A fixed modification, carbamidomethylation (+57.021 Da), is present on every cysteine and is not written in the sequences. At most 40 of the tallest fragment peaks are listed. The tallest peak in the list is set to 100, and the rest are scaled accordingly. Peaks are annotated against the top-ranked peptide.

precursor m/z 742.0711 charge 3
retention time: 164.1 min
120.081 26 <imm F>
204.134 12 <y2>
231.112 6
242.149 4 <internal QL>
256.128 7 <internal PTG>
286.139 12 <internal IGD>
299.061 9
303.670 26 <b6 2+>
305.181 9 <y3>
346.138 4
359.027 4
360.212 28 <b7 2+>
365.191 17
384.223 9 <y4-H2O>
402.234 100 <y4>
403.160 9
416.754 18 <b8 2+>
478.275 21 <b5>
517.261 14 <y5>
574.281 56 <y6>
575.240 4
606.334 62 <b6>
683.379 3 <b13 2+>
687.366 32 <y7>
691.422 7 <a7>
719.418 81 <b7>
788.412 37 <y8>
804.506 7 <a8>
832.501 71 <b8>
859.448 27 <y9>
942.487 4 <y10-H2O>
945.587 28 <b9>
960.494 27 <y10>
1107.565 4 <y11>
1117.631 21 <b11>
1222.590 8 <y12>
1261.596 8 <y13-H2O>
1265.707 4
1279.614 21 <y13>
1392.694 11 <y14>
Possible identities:
- HGAIVQLLIGDFTATIGDPTGK: very high
PTMs: none
Elemental formula: C100H162N26O31
Calculated mass: 2223.1899 Da
Explained intensity: 94%
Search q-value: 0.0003
Observed mass: 2223.191 Da
Order not shown by the fragments: H1-V5, G21-K22

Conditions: Sample conditions: organism: microbial mat metagenome (Epsilon- and Gammaproteobacteria); material: filamentous microbial biofilm; setting: shallow-water marine gas vent, about 3 m depth; extract: total protein, Laemmli buffer and urea, in-gel trypsin digest; method: label-free nanoLC-MS/MS, C18, Q Exactive HF, data-dependent acquisition. Protein cleavage by trypsin.